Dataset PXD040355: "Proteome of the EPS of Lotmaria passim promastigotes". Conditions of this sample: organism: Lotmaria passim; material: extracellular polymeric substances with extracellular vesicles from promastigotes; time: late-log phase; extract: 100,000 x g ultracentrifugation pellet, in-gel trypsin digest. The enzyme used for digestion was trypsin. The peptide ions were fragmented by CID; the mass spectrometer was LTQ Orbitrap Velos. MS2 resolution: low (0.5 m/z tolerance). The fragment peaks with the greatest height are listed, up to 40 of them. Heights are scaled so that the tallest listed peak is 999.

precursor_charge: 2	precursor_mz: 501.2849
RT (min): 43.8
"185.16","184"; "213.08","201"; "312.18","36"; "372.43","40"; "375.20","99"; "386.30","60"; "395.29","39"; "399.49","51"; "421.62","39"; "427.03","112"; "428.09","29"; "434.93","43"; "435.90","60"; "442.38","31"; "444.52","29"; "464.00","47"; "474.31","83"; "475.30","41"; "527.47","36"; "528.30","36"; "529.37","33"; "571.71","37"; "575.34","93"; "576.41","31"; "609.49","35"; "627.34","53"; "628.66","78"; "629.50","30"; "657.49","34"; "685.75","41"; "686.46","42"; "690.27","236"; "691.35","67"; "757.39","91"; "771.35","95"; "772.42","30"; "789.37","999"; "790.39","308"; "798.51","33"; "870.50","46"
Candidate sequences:
1) IVVSEVAER: 0.99
Modified residues: none
Monoisotopic mass: 1000.5553 Da
Mass error: -0.1 ppm
Explained intensity: 67%
Bond coverage: 4 of 8
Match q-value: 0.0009
Measured neutral mass: 1000.555 Da
Peak identities: 375.20 y3, 474.31 y4, 690.27 y6, 789.37 y7, 395.29 y7++, 213.08 b2, 312.18 b3, 528.30 b5, 627.34 b6, 771.35 y7-H2O, 870.50 y8-H2O, 185.16 a2, 691.35 y6 isotope, 790.39 y7 isotope